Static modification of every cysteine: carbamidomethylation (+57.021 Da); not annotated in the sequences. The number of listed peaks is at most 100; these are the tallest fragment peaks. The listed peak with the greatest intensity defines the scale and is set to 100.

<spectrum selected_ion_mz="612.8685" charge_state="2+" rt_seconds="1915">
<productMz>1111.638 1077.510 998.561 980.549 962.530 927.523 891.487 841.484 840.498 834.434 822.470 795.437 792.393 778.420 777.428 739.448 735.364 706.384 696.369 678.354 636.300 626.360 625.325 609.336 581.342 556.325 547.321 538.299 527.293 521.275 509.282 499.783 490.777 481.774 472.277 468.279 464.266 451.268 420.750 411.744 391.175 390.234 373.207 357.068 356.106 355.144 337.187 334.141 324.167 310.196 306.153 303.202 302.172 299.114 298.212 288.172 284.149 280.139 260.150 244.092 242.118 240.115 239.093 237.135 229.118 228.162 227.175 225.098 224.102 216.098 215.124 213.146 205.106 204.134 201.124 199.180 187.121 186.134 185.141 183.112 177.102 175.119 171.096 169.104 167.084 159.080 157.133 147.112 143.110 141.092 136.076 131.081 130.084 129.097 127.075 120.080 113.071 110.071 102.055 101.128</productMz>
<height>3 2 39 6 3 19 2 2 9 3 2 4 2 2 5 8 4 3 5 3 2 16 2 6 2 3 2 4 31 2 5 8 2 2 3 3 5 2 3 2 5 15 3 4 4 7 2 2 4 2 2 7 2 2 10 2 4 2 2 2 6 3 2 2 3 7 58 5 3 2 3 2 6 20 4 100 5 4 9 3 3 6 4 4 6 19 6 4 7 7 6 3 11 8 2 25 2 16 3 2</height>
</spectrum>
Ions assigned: none made
Shortlist: not identified
Measured neutral mass: 1223.722 Da

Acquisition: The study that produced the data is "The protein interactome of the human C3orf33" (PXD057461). The analysed material came from Homo sapiens. Sample details: strain: U2OS; material: cells; genotype: stable expression of 3xFlag-tagged C3orf33; treatment: anti-Flag affinity purification; medium: DMEM high glucose with 10% FBS; extract: anti-Flag bead eluate (3xFlag peptide competition). Protease: trypsin. Note that the instrument was Q Exactive.